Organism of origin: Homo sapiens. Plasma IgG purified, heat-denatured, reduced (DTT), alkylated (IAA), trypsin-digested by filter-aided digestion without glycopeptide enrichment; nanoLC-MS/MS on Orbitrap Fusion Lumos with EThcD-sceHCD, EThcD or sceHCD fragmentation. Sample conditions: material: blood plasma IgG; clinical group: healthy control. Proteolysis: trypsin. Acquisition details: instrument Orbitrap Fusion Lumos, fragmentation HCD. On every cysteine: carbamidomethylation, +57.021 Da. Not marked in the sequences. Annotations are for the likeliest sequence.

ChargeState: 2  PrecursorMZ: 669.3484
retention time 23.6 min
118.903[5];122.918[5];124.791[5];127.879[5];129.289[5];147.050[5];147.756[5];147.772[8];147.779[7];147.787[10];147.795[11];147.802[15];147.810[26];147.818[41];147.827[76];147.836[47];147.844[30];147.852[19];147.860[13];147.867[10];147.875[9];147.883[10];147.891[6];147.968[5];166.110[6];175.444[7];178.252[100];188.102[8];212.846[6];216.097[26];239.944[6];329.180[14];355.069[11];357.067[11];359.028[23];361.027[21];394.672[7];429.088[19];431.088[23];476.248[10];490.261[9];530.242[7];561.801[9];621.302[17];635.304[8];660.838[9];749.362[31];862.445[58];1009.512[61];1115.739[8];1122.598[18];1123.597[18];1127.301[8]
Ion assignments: none
Peptide call: no reliable match
Observed mass: 1336.682 Da